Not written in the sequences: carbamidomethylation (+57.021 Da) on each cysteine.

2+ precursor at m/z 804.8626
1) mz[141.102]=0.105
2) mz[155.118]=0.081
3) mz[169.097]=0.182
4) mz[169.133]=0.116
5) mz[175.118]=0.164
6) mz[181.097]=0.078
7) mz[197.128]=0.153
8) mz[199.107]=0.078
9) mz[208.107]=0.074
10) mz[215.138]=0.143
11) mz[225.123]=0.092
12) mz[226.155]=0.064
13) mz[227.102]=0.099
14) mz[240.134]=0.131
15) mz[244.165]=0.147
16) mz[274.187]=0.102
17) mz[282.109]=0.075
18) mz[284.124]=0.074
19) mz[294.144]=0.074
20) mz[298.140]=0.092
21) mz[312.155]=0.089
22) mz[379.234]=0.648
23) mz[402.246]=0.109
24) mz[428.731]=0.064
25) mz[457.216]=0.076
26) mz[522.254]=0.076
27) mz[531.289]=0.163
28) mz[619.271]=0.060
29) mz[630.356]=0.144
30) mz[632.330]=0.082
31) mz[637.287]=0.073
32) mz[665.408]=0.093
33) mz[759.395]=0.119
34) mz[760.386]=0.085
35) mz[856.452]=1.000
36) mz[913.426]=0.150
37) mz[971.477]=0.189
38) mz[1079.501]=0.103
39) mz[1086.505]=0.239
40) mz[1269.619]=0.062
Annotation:
m/z 856.452: y7
m/z 1086.505: y9
m/z 971.477: y8
m/z 175.118: y1
m/z 531.289: y4
m/z 630.356: y5
m/z 215.138: a2
m/z 759.395: y6
m/z 402.246: y3
m/z 274.187: y2
m/z 227.102: int PE
m/z 225.123: b2-H2O
m/z 312.155: b3-H3PO4
m/z 199.107: int PE-CO
m/z 428.731: y7^2
Putative IDs:
1. ELS[Phospho]LDDPEVEQVR, probability 0.99
Modified residues: phosphorylation on S3
Mass error: +1.6 ppm
Matched intensity: 49%
Bond coverage: 9 of 12
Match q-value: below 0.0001
Measured neutral mass: 1607.711 Da

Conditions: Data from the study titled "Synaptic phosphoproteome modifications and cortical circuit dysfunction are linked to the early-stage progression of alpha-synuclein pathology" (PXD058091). The analysed material came from Mus musculus. The sample: strain: C57; material: sensorimotor cortex homogenate; treatment: alpha-synuclein preformed fibrils; time: 3 months post-injection; extract: phosphopeptide enrichment (PolyMAC). The digesting enzyme was trypsin. Acquisition details: instrument Orbitrap Fusion Lumos, fragmentation HCD.